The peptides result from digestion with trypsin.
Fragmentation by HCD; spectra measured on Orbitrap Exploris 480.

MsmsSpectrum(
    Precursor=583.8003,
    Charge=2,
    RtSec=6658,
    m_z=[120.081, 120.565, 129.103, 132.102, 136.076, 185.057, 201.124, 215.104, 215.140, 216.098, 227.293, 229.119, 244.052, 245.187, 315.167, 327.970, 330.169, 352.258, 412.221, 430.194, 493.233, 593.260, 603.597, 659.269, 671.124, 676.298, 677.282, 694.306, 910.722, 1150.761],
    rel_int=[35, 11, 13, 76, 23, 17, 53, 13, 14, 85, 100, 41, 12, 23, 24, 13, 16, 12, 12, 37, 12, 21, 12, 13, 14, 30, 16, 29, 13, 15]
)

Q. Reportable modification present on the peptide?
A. No modifications to list.

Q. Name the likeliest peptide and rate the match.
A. {"TNVDYTIDLL": "very high"}

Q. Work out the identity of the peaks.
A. 216.098 [b2], 132.102 [y1], 201.124 [ID-CO internal], 229.119 [ID internal], 430.194 [b4], 676.298 [b6-H2O], 694.306 [b6], 315.167 [b3], 136.076 [immonium Y], 245.187 [y2], 593.260 [b5], 677.282 [b6-NH3], 330.169 [TID internal], 215.140 [TI internal], 215.104 [VD internal], 493.233 [DYTI internal]

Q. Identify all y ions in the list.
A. y1 and y2.

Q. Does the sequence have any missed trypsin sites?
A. No missed cleavages.

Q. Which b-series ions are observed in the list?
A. b2, b3, b4, b5 and b6.